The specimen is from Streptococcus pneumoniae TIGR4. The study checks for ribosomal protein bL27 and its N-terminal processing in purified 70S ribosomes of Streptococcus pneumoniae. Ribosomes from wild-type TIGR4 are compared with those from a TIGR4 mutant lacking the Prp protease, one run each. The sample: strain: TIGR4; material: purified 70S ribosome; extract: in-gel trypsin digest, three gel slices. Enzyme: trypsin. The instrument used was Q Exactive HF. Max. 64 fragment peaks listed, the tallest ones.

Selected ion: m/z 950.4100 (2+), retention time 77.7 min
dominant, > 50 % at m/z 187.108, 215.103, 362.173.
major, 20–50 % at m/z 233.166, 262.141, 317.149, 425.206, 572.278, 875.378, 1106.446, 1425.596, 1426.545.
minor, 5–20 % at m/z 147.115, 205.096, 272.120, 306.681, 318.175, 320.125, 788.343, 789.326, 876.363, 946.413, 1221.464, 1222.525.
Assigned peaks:
147.115: y1+
187.108: a2+
205.096: internal GF
215.103: b2+
262.141: y2+
320.125: internal GFD
362.173: b3+
425.206: y3+
572.278: y4+
788.343: y6+
875.378: y7+
946.413: y8+
1106.446: y9+
1221.464: y10+
What it could be:
- DVFIGFDC[+57.0215]ASSEFYDK, low
- DVFLGFDC[+57.0215]ASSEFYDK, low
These differ only by I and L, which have the same mass.
Measured neutral mass: 1898.805 Da